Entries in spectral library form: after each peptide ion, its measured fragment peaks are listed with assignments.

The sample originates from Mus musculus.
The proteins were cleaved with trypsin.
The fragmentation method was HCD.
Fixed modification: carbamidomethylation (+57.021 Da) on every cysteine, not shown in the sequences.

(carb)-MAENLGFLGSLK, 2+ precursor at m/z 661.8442
100.459 / 47
101.060 / 53
103.040 / 416
103.076 / 260
104.054 / 335 immonium M
117.055 / 197
120.081 / 100 immonium F
129.103 / 77 y1-H2O
131.071 / 76
133.086 / 665
140.107 / 161
147.059 / 291 a1
147.102 / 193
147.113 / 98 y1
154.123 / 597
157.098 / 188
157.134 / 204
170.118 / 179
171.150 / 1000
172.133 / 103
173.093 / 65
175.054 / 508 b1
175.090 / 65
177.113 / 105
188.129 / 76
201.088 / 207
203.086 / 102
210.150 / 49
244.094 / 59
246.091 / 317 b2
256.167 / 101
260.198 / 73 y2
307.239 / 79
309.217 / 62
310.220 / 66
315.131 / 200 int. AEN
321.218 / 214
323.233 / 106
327.228 / 92
341.245 / 102
347.231 / 69 y3
375.133 / 58 b3
385.208 / 61
404.251 / 319 y4
429.770 / 61
432.226 / 55 int. NLGF
446.172 / 67
474.334 / 386
508.222 / 80
517.337 / 95 y5
644.428 / 54
655.291 / 61
664.403 / 91 y6
721.424 / 646 y7
768.372 / 89
834.509 / 85 y8
938.478 / 99
948.553 / 255 y9
1077.599 / 87 y10
1131.603 / 64 y11-NH3
1148.635 / 182 y11
Estimated confidence: high, 90%